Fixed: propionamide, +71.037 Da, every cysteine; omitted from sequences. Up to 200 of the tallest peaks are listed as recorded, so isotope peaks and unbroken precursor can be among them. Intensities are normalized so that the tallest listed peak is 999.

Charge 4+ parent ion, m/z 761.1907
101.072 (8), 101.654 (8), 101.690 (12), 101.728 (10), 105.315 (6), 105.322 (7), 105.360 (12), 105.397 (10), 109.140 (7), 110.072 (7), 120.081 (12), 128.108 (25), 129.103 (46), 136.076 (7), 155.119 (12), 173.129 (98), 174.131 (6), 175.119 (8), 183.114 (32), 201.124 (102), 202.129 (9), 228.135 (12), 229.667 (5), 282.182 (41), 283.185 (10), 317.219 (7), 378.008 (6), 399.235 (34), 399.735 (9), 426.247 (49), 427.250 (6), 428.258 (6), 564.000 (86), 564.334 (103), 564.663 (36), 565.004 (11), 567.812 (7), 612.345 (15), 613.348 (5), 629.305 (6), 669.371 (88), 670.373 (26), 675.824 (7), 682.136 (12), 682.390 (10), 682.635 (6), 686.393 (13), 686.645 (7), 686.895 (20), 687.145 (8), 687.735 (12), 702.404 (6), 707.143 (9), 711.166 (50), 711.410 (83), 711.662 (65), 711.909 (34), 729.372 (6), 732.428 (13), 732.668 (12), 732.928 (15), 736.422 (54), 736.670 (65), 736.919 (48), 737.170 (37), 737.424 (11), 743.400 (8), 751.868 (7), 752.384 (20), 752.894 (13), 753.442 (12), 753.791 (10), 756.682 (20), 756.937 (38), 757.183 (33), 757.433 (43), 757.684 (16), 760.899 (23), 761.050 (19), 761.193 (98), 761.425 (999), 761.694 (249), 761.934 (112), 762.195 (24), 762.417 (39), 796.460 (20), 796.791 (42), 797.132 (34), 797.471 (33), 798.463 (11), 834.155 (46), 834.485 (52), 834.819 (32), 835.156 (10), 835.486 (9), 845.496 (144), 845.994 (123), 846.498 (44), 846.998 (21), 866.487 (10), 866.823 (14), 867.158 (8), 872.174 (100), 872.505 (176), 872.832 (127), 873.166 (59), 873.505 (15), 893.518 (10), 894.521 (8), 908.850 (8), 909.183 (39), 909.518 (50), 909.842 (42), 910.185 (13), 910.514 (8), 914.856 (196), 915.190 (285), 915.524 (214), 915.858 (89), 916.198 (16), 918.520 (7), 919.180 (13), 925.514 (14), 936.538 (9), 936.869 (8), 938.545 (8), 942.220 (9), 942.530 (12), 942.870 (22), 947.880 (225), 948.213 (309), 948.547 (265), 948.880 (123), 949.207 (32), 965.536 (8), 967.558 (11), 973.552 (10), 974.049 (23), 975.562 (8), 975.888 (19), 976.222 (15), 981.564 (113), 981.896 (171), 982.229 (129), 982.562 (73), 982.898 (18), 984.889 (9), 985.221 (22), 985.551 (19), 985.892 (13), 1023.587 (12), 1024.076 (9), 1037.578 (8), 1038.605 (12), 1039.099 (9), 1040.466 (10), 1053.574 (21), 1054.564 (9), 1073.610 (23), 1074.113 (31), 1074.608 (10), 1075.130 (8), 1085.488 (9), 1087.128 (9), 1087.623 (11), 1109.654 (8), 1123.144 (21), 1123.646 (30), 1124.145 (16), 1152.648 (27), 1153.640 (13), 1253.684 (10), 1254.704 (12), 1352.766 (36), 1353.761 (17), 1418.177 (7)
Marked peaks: {"175.12": "y1+", "426.25": "y4+", "612.35": "y6+", "669.37": "y7+", "399.24": "y8++", "845.50": "y16++", "564.00": "y16+++", "753.44": "y21+++", "796.46": "y22+++", "834.16": "y23+++", "872.17": "y24+++", "914.86": "y25+++", "686.39": "y25++++", "947.88": "y26+++", "981.56": "y27+++", "736.42": "y27++++", "201.12": "b2+", "1352.77": "b12+", "1073.61": "b19++", "1123.14": "b20++", "183.11": "b2-H2O+", "282.18": "b3-H2O+", "965.54": "b9-NH3+", "173.13": "a2+", "756.68": "precursor-H2O++++", "756.94": "precursor-NH3++++", "761.19": "precursor++++", "228.14": "int. VQ", "101.07": "imm. Q", "174.13": "a2+ M+1", "202.13": "b2+ M+1", "283.19": "b3-H2O+ M+1", "399.74": "y8++ M+1", "427.25": "y4+ M+1", "564.33": "y16+++ M+1", "564.66": "y16+++ M+2", "613.35": "y6+ M+1", "670.37": "y7+ M+1", "686.65": "y25++++ M+1", "686.90": "y25++++ M+2", "687.15": "y25++++ M+3", "736.67": "y27++++ M+1", "736.92": "y27++++ M+2", "737.17": "y27++++ M+3", "757.18": "precursor-NH3++++ M+1", "757.43": "precursor-NH3++++ M+2", "757.68": "precursor-NH3++++ M+3", "796.79": "y22+++ M+1", "797.13": "y22+++ M+2", "797.47": "y22+++ M+3", "834.49": "y23+++ M+1", "834.82": "y23+++ M+2", "835.16": "y23+++ M+3", "845.99": "y16++ M+1", "846.50": "y16++ M+2", "847.00": "y16++ M+3", "872.51": "y24+++ M+1", "872.83": "y24+++ M+2", "873.17": "y24+++ M+3", "915.19": "y25+++ M+1", "915.52": "y25+++ M+2", "915.86": "y25+++ M+3", "948.21": "y26+++ M+1", "948.55": "y26+++ M+2", "948.88": "y26+++ M+3", "981.90": "y27+++ M+1", "982.23": "y27+++ M+2", "982.56": "y27+++ M+3", "1074.11": "b19++ M+1", "1074.61": "b19++ M+2", "1123.65": "b20++ M+1", "1124.15": "b20++ M+2", "1353.76": "b12+ M+1"}
Best candidate: VTVQNLEVVRVDPERNLLAVKGSVPGPR (prob. 99%)
Modifications: none
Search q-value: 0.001
Source protein: Large ribosomal subunit protein uL3 (rplC, A0A1M6G7L0)
Protein positions: 169-196
Observed mass: 3040.734 Da

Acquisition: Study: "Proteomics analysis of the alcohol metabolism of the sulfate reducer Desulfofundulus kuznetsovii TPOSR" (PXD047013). Material from Desulfofundulus sp. TPOSR was analysed. Conditions of this sample: strain: TPOSR (DSM 110707); genome: GCF_011393055.1; material: cells; treatment: lactate (20 mM) as electron donor; time: mid-exponential phase. Cleaved with trypsin. MS2 spectra: HCD, acquired on Orbitrap Exploris 480.